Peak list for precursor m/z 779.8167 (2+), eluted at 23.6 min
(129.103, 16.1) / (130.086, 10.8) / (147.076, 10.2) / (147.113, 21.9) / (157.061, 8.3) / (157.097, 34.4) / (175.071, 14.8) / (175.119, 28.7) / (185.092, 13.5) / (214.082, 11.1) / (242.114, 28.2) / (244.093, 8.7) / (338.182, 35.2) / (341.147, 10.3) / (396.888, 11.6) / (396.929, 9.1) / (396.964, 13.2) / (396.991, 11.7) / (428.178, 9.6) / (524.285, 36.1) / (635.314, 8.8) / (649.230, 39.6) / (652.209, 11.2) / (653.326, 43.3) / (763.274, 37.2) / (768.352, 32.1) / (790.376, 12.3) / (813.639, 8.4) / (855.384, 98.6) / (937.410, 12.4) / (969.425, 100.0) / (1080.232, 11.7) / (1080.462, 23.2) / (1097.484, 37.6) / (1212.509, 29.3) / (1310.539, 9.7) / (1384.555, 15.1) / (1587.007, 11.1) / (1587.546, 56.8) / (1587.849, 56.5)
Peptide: SSGDDQNSDESVYR, 99%
Theoretical neutral mass: 1557.6179 Da
Error: +0.6 ppm
Intensity explained: 54%
Source protein: Coatomer subunit beta (A0A3Q0KKR9)
Location: 381-394
Residues the ladder does not order: G3-D4, S11-V12
Ions assigned:
(129.103, 16.1) "?" / (130.086, 10.8) "?" / (147.076, 10.2) "a2" / (147.113, 21.9) "?" / (157.061, 8.3) "b2-H2O" / (157.097, 34.4) "?" / (175.071, 14.8) "b2" / (175.119, 28.7) "y1" / (185.092, 13.5) "?" / (214.082, 11.1) "b3-H2O" / (242.114, 28.2) "?" / (244.093, 8.7) "int. DQ" / (338.182, 35.2) "y2" / (341.147, 10.3) "?" / (396.888, 11.6) "?" / (396.929, 9.1) "?" / (396.964, 13.2) "?" / (396.991, 11.7) "?" / (428.178, 9.6) "?" / (524.285, 36.1) "y4" / (635.314, 8.8) "y5-H2O" / (649.230, 39.6) "?" / (652.209, 11.2) "?" / (653.326, 43.3) "y5" / (763.274, 37.2) "?" / (768.352, 32.1) "y6" / (790.376, 12.3) "?" / (813.639, 8.4) "?" / (855.384, 98.6) "y7" / (937.410, 12.4) "?" / (969.425, 100.0) "y8" / (1080.232, 11.7) "?" / (1080.462, 23.2) "y9-NH3" / (1097.484, 37.6) "y9" / (1212.509, 29.3) "y10" / (1310.539, 9.7) "?" / (1384.555, 15.1) "y12" / (1587.007, 11.1) "?" / (1587.546, 56.8) "?" / (1587.849, 56.5) "?"

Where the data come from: The biological material was derived from Schistosoma mansoni. Experimental condition: material: esophageal fragment; time: adult, 45 days after mouse infection. Proteolysis: trypsin.